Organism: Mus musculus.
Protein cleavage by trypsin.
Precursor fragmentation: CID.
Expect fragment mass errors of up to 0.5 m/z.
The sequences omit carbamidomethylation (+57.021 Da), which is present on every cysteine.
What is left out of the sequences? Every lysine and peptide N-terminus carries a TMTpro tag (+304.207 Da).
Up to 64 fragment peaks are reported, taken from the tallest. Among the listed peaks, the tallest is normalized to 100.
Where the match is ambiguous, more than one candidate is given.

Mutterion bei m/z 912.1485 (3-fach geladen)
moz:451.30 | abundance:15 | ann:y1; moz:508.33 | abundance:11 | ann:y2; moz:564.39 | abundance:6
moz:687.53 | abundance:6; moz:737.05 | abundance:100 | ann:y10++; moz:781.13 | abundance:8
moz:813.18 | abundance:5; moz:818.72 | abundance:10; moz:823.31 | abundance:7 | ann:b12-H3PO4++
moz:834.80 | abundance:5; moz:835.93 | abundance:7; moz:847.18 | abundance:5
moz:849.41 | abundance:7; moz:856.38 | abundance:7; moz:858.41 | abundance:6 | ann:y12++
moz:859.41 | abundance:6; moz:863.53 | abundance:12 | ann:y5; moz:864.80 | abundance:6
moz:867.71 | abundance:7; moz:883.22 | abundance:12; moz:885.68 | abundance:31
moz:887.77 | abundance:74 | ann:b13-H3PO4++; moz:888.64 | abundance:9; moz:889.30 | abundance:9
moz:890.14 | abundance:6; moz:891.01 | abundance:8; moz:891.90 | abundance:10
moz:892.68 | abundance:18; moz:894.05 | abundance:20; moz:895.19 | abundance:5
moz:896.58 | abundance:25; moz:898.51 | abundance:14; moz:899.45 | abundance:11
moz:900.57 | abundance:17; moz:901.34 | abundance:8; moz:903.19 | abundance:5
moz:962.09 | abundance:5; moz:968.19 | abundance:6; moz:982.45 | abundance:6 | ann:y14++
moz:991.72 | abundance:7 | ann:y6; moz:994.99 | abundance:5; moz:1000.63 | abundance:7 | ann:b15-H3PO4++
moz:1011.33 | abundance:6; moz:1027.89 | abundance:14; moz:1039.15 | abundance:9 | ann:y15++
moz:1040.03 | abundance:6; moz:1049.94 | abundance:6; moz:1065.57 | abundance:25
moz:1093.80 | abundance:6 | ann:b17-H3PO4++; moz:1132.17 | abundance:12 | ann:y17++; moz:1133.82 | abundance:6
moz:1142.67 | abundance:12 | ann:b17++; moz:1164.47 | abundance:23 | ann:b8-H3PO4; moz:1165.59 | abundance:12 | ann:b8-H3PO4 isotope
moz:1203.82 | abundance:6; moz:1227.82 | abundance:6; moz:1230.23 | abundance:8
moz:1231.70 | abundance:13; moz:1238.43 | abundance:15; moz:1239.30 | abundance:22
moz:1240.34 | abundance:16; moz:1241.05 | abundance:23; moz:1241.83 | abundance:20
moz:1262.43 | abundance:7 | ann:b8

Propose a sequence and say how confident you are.
S[Phospho]GEIFTQDVRPEQLLEGK, probability 95%

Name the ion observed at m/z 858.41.
The peak at m/z 858.41 is assigned to y12++, which represents the last 12 residues (QDVRPEQLLEGK), charge 2+.

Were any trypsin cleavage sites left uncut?
No, none.

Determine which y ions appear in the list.
y1, y2, y5, y6, y10, y12, y14, y15 and y17.